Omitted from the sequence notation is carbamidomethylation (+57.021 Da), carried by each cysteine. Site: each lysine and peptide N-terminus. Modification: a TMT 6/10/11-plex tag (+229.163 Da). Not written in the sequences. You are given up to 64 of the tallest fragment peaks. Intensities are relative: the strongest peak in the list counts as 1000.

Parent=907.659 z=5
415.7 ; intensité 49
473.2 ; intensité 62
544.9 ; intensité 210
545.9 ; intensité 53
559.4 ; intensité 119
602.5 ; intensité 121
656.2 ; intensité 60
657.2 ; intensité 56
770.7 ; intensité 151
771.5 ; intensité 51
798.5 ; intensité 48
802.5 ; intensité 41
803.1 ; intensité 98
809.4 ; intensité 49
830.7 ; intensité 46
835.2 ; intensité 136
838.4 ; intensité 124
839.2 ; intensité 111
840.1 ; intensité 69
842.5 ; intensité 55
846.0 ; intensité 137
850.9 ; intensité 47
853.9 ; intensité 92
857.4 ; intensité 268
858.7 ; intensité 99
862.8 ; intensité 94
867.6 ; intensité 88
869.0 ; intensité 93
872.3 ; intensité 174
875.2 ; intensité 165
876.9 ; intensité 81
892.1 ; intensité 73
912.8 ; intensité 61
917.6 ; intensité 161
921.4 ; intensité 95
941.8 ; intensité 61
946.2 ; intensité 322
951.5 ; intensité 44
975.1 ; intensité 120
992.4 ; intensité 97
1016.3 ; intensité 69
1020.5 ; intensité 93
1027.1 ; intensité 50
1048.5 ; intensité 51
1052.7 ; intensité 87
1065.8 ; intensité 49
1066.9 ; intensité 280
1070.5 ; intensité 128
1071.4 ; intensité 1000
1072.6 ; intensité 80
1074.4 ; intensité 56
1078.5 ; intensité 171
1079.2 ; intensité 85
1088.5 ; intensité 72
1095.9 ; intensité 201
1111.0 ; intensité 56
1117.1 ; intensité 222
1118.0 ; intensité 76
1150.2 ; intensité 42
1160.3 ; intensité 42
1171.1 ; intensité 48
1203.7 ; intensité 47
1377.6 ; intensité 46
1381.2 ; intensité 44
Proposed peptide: none found
Precursor neutral mass: 4533.259 Da

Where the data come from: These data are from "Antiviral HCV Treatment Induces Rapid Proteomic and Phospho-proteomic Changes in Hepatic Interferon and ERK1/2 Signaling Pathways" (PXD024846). The sample comes from Homo sapiens. Recorded for this sample: material: liver biopsy; clinical group: chronic hepatitis C virus infection; treatment: before and after direct-acting antiviral therapy mixed in TMT plex. Tandem mass spectra were obtained on Orbitrap Fusion. Fragments were measured at unit resolution, so match them within 0.5 m/z.